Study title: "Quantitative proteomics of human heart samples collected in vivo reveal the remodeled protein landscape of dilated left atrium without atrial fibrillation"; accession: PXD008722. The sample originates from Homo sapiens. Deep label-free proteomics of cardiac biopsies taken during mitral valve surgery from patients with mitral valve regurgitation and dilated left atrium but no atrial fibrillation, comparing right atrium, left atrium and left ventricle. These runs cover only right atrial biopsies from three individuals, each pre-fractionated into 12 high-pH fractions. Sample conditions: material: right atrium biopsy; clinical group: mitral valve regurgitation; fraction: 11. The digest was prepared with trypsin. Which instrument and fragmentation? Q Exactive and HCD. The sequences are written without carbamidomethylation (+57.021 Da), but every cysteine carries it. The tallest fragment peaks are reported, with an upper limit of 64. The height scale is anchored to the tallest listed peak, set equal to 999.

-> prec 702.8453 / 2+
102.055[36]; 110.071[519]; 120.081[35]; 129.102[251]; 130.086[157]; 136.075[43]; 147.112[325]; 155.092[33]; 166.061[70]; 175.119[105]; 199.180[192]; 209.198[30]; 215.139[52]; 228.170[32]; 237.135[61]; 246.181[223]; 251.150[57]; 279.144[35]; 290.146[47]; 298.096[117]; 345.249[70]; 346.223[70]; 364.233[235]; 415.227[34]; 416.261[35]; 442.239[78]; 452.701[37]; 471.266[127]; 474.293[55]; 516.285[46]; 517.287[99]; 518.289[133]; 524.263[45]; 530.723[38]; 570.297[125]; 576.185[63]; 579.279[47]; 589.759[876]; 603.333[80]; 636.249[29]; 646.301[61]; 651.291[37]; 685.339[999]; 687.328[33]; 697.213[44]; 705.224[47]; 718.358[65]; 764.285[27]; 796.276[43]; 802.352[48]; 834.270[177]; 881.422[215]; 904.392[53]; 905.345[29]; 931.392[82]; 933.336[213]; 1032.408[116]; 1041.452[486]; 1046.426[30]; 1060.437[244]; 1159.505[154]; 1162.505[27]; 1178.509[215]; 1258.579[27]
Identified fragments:
| m/z | ion |
|---|---|
| 147.112 | y1 +K |
| 246.181 | y2 +V |
| 345.249 | y3 +V |
| 474.293 | y4 +E |
| 603.333 | y5 +E |
| 718.358 | y6 +D |
| 881.422 | y7 +Y |
| 1041.452 | y8 +C |
| 1178.509 | y9 +H |
| 589.759 | y9^2 |
| 646.301 | y10^2 +I |
| 364.233 | b3 +LIH |
| 524.263 | b4 +C |
| 687.328 | b5 +Y |
| 802.352 | b6 +D |
| 931.392 | b7 +E |
| 1060.437 | b8 +E |
| 530.723 | b8^2 |
| 1159.505 | b9 +V |
| 1258.579 | b10 +V |
| 129.102 | y1-H2O |
| 130.086 | y1-NH3 |
| 228.170 | y2-H2O |
| 346.223 | b3-H2O |
| 199.180 | a2 |
| 251.150 | int IH |
| 298.096 | int HC |
| 576.185 | int HCYD |
| 102.055 | E immonium |
| 110.071 | H immonium |
| 136.075 | Y immonium |
Shortlist: {"LIHCYDEEVVK": "high, 99%"}
Molecular formula: C62H97N15O20S; Theoretical neutral mass: 1403.6755 Da; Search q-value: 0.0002; Residues the ladder does not order: none